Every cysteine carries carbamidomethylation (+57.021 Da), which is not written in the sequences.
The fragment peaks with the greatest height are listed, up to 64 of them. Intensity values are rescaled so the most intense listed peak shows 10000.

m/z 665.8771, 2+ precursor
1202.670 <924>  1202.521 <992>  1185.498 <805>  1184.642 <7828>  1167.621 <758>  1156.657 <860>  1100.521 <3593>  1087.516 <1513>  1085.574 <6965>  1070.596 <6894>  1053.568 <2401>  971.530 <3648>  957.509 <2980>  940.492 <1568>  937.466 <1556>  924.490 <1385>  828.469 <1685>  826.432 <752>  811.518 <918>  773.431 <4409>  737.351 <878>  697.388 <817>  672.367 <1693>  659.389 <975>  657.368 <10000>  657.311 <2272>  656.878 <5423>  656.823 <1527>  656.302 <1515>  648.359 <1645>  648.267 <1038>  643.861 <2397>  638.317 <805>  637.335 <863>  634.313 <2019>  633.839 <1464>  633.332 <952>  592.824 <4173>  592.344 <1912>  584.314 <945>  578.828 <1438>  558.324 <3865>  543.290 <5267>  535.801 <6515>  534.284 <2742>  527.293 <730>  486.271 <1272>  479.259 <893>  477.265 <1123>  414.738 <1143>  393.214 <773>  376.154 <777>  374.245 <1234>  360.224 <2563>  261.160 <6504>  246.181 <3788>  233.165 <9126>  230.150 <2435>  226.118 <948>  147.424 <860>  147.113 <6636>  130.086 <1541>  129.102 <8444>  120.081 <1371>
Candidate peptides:
1. FILERNPTNVK (99%)
Modifications: none | Explained intensity: 77% | Bonds covered: 9 of 10
Fragment matches: 657.368 (precursor-NH3^2), 233.165 (a2), 129.102 (y1-H2O), 1184.642 (b10), 1085.574 (b9), 1070.596 (y9), 147.113 (y1), 535.801 (y9^2), 261.160 (b2), 656.878 (precursor-H2O^2), 543.290 (b9^2), 773.431 (b6), 592.824 (b10^2), 558.324 (y5), 246.181 (y2), 971.530 (b8), 957.509 (y8), 534.284 (b9-H2O^2), 360.224 (y3), 1053.568 (y9-NH3), 592.344 (y10^2), 672.367 (y6), 828.469 (y7), 940.492 (y8-NH3), 130.086 (y1-NH3), 120.081 (imm. F), 486.271 (b8^2), 374.245 (b3), 414.738 (y7^2), 477.265 (b8-H2O^2), 659.389 (b5), 584.314 (b10-NH3^2), 479.259 (y8^2), 1167.621 (b10-NH3), 527.293 (y9-NH3^2)

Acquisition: The spectra were recorded with HCD fragmentation. These are synthetic peptides, not a digest.